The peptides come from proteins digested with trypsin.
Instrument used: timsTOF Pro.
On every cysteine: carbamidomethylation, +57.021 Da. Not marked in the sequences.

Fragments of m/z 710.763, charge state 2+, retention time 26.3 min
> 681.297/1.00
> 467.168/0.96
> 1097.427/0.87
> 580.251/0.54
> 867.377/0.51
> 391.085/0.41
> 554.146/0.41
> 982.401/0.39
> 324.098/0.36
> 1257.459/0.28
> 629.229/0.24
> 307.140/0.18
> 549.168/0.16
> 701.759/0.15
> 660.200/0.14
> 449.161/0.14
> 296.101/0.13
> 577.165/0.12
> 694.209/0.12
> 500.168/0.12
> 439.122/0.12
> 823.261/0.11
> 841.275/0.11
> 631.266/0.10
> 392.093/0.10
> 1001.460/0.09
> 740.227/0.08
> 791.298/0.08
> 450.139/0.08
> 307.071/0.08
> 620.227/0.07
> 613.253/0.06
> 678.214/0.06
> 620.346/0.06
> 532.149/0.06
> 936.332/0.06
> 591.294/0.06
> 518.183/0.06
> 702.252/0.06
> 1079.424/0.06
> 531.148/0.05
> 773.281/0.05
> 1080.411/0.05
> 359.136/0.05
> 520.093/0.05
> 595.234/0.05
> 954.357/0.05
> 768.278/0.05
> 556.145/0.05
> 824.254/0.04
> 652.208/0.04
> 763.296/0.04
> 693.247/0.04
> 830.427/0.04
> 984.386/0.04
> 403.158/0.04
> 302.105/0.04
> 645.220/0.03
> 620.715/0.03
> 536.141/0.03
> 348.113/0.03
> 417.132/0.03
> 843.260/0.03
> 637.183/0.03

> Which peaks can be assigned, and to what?
307.140 (y(2)), 467.168 (y(3)), 580.251 (y(4)), 681.297 (y(5)), 867.377 (y(6)), 982.401 (y(7)), 1097.427 (y(8)), 1257.459 (y(9)), 629.229 (y(9)^2), 324.098 (b(2)), 439.122 (b(3)), 554.146 (b(4)), 740.227 (b(5)), 841.275 (b(6)), 954.357 (b(7)), 449.161 (y(3)-H2O), 450.139 (y(3)-NH3), 1079.424 (y(8)-H2O), 620.227 (y(9)-H2O^2), 620.715 (y(9)-NH3^2), 536.141 (b(4)-H2O), 823.261 (b(6)-H2O), 296.101 (a(2)), 701.759 (parent-H2O^2), 702.252 (parent-NH3^2), 391.085 (int. CDD), 403.158 (int. DWT), 417.132 (int. DDW), 518.183 (int. DDWT), 577.165 (int. CDDW)

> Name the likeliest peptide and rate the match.
YCDDWTICCK - firm

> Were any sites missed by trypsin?
No missed cleavages.

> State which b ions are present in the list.
b2, b3, b4, b5, b6 and b7.

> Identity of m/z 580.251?
m/z 580.251 is due to y(4), that is, the last 4 residues (ICCK), charge 1+.

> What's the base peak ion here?
m/z 681.297 represents y(5), namely the last 5 residues (TICCK), charge 1+.